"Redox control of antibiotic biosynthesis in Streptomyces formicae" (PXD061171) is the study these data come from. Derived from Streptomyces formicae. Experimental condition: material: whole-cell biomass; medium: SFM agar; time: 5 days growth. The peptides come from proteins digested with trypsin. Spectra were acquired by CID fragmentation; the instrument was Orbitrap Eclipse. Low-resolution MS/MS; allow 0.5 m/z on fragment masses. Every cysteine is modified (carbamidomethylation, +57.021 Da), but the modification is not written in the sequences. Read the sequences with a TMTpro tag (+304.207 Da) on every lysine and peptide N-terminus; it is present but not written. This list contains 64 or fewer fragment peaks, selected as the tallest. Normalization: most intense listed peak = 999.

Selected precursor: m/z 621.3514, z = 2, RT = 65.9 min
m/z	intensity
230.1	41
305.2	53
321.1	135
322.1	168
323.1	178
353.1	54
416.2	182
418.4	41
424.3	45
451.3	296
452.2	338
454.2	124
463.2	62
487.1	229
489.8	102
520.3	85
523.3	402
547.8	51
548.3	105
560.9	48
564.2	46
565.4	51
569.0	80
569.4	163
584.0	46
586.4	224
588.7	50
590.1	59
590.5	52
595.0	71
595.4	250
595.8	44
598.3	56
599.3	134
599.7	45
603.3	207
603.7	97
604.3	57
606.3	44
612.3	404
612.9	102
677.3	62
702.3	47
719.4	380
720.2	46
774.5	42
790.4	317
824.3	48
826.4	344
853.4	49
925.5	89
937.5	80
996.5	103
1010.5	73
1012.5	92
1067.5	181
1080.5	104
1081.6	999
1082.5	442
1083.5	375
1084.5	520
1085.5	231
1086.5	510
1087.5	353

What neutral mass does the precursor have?
Subtract 1.00728 from the m/z and multiply the result by 2: 1240.688 Da.

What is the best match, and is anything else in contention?
FAPGFTAAR - 99%

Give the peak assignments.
[(424.3, "a1"), (452.2, "b1"), (523.3, "b2"), (548.3, "y5-NH3"), (565.4, "y5"), (603.3, "b3-NH3"), (612.3, "p-H2O²⁺"), (677.3, "b4"), (702.3, "y7-NH3"), (719.4, "y7"), (720.2, "y7+i"), (790.4, "y8"), (824.3, "b5"), (925.5, "b6"), (996.5, "b7"), (1067.5, "b8")]

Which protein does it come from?
Malonyl CoA-acyl carrier protein transacylase (KY5_7334, A0A291QLB3), residues 2130 to 2138.

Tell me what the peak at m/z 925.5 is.
Ion: b6. m/z: 925.5. Corresponds to the first 6 residues (FAPGFT), charge 1+.

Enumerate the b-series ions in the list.
b1, b2, b4, b5, b6, b7 and b8.